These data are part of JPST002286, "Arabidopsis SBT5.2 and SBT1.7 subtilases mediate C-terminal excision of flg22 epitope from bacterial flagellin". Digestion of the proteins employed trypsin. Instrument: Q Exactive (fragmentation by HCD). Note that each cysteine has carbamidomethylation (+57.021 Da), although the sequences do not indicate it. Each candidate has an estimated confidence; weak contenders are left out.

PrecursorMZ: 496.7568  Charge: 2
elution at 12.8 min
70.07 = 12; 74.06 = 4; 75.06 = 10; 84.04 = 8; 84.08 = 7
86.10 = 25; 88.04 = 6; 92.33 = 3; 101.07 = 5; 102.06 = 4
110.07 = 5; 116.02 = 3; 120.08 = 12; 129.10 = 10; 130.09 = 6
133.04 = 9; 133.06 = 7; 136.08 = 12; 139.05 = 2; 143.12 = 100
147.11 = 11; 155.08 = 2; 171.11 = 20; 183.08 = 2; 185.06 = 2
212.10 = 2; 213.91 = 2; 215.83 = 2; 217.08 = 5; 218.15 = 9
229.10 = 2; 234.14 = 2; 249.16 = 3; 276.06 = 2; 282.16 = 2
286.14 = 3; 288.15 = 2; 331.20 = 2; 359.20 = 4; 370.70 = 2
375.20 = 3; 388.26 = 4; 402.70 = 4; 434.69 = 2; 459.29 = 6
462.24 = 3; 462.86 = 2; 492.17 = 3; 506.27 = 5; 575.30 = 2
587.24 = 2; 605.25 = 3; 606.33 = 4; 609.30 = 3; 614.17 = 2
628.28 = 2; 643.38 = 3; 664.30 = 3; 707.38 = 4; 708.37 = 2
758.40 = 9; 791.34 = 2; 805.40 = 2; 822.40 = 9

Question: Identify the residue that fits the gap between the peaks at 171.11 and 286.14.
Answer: The spacing of 115.03 matches aspartate (D), whose residue mass is 115.03.

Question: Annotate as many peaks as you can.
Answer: 74.06 (imm. T); 84.08 (imm. K-NH3); 86.10 (imm. L/I); 88.04 (imm. D); 129.10 (y1-H2O); 130.09 (y1-NH3); 143.12 (a2); 147.11 (y1); 171.11 (b2); 217.08 (internal DT); 218.15 (y2); 286.14 (b3); 388.26 (y4); 402.70 (y8-H2O 2+); 459.29 (y5); 587.24 (b6-H2O); 605.25 (b6); 606.33 (y6); 643.38 (y7-CH4SO); 707.38 (y7); 822.40 (y8)

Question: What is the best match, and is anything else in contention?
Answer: GIDTM[Oxidation]AGIAK
ID confidence: very strong
Alternative assignments: none in contention

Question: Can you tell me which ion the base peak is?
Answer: The ion a2 gives the peak at m/z 143.12; it corresponds to the first 2 residues (GI), charge 1+, minus CO.

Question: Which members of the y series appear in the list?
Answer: y1, y2, y4, y5, y6, y7 and y8.